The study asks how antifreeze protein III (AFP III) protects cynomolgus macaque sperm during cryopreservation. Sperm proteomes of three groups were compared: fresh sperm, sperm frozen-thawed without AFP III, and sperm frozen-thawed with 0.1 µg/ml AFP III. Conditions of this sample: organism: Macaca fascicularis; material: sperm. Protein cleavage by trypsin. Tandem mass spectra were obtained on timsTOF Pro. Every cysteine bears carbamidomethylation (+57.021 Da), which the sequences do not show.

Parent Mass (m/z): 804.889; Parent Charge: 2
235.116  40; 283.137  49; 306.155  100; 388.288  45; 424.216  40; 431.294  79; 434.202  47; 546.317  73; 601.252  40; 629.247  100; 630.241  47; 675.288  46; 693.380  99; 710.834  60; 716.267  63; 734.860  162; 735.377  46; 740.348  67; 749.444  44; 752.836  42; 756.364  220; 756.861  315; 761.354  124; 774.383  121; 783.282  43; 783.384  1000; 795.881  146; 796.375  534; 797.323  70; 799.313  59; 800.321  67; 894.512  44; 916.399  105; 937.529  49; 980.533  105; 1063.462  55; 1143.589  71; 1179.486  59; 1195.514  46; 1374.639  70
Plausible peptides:
1. HPVWALIYYCMR - 55%
Observed mass: 1607.763 Da
Identified fragments:
y2	306.155
y4	629.247
y10	1374.639
b2	235.116
b8	980.533
b9	1143.589
parent-H2O^2	795.881
parent-NH3^2	796.375